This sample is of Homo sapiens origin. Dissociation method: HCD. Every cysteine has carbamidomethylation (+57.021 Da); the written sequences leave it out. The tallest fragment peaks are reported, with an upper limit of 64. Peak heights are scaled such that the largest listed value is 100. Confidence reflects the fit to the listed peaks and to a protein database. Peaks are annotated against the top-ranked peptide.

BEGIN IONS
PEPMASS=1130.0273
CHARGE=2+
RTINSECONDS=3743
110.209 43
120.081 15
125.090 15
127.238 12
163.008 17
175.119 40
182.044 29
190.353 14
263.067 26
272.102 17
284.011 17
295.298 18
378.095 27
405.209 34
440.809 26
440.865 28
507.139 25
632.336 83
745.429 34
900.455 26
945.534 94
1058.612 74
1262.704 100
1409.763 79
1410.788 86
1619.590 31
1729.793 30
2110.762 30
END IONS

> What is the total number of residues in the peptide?
19 residues in total.

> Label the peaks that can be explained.
m/z 175.119: y1
m/z 405.209: y3
m/z 632.336: y5
m/z 745.429: y6
m/z 945.534: y8
m/z 1058.612: y9
m/z 1262.704: y11
m/z 1409.763: y12
m/z 263.067: b2
m/z 378.095: b3
m/z 507.139: b4
m/z 120.081: F immonium

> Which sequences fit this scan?
DM(ox)DEDEVFGFISLLNLTER
Certainty: 99%

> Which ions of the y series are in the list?
y1, y3, y5, y6, y8, y9, y11 and y12.

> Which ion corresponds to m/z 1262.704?
Ion y11 is the peak at m/z 1262.704: the last 11 residues (GFISLLNLTER), charge 1+.